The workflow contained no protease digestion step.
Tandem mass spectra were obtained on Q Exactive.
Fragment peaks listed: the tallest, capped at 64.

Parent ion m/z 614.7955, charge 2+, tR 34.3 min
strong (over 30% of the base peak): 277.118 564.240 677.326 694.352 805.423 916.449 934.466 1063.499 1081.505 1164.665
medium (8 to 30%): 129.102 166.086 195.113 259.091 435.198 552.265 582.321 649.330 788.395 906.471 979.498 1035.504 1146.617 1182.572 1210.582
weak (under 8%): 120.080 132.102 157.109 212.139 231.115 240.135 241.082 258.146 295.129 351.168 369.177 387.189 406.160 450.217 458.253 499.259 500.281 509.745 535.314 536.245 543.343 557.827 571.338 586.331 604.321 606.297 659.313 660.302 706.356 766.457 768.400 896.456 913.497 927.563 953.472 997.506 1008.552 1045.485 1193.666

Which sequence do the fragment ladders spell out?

In neutral form, the 2+ precursor at m/z 614.7955 has a mass of 1227.576 Da.

From a start of water plus a proton (19.018), the y ions read from the C-terminal end:
y1 166.086: +147.068 = F
y2 295.129: +129.043 = E
y4 552.265: +257.136 = maybe A + W, or E + K, or R + T; order not shown
The last y ion falls 676.32 short of MH+, which corresponds to a stretch that the mass alone does not identify

b ions: N-terminus first, starting mass one proton (1.007):
b ion 435.198: +434.191 = a stretch that the mass alone does not identify
b ion 564.240: +129.042 = E
b ion 677.326: +113.086 = L/I
b ion 805.423: +128.097 = K
b ion 934.466: +129.043 = E
b ion 1063.499: +129.033 = E
From the last b ion to the whole peptide (MH+, less water): 147.07 = F

Reading, N- to C-terminus: (434.191 Da)ELKEEF (unresolved stretches are given as masses). Leu and Ile weigh the same, so both are written L.

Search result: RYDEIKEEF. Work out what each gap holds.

434.191 = RYD (calculated 434.191)
Its calculated mass is 1227.577 Da, and the precursor gives 1227.576.

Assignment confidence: 0.99
What each peak is: 120.08 imm. F; 166.09 y1; 240.14 internal KE-H2O; 241.08 internal EE-H2O; 258.15 internal KE; 259.09 internal EE; 277.12 y2-H2O; 295.13 y2; 369.18 internal KEE-H2O; 387.19 internal KEE; 406.16 y3-H2O; 435.20 b3; 536.25 a4; 552.27 y4; 564.24 b4; 649.33 a5; 659.31 b5-H2O; 660.30 b5-NH3; 677.33 b5; 788.40 b6-NH3; 805.42 b6; 906.47 a7; 916.45 b7-H2O; 934.47 b7; 1035.50 a8; 1045.49 b8-H2O; 1063.50 b8